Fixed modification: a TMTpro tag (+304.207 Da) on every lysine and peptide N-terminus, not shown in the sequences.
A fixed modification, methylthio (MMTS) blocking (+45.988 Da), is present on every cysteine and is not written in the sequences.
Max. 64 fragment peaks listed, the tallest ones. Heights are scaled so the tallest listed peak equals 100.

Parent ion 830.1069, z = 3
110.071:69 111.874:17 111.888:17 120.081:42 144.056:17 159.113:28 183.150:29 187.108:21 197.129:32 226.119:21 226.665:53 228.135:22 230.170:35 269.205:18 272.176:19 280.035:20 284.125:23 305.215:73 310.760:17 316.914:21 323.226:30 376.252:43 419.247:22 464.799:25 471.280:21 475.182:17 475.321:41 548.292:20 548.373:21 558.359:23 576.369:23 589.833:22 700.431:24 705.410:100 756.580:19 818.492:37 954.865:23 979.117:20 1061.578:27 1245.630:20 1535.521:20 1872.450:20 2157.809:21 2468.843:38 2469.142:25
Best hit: AVTELNEPLSNEDRNLLSVA [probable]
Modified residues: only the fixed ones; Elemental formula: C100[13C]7H179N27[15N]2O38; Error: -6.1 ppm; Matched intensity: 30%; Backbone bonds with an ion: 6 of 19; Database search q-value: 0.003; Protein: 14-3-3 protein eta (YWHAH, Q04917); Residues: 29-48; Taxon: Homo sapiens; Neutral mass: 2487.299 Da
Peak annotations: 376.252 b1 +A, 475.321 b2 +V, 576.369 b3 +T, 705.410 b4 +E, 818.492 b5 +L, 1061.578 b7 +NE, 558.359 b3-H2O, 548.373 a3, 305.215 cleaved tag

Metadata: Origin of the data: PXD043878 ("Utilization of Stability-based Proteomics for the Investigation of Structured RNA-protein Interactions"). This one is from Homo sapiens. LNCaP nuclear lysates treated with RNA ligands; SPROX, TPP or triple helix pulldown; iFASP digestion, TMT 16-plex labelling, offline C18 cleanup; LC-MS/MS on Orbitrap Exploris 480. Conditions of this sample: strain: LNCaP; material: nuclear lysate. Proteins were cut into peptides with trypsin. Fragmentation was carried out by HCD, with Orbitrap Exploris 480 as the instrument.